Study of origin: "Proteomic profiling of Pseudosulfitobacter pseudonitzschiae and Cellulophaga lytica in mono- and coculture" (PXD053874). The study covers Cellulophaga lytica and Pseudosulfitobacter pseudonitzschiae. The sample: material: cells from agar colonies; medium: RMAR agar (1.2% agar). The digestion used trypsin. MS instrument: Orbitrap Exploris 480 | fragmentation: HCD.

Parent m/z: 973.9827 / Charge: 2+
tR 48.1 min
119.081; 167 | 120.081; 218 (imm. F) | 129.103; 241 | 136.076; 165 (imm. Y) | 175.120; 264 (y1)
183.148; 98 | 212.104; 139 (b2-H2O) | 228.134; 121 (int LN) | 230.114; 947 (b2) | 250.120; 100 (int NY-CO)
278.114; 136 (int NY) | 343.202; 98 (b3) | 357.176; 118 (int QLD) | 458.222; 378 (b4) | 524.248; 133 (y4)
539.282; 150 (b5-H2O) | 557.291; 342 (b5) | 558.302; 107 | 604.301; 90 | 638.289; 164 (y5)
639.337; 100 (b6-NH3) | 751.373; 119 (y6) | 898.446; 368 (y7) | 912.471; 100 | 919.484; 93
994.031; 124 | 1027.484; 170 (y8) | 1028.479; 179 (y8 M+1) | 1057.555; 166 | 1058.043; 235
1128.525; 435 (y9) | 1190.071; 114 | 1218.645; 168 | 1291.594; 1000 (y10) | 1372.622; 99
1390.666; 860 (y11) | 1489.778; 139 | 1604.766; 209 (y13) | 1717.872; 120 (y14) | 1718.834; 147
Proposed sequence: TQLDVVYTEFLNYADR
Est. probability: 99%
Also possible: nothing close
Modified residues: none
Elemental formula: C88H131N21O29
Calculated monoisotopic mass: 1945.9422 Da
Error: +4.5 ppm
Matched intensity: 77%
Bond coverage: 12 of 15
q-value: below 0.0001
Protein match: 2-isopropylmalate synthase (Celly_2672, F0RAC6)
Location: 351-366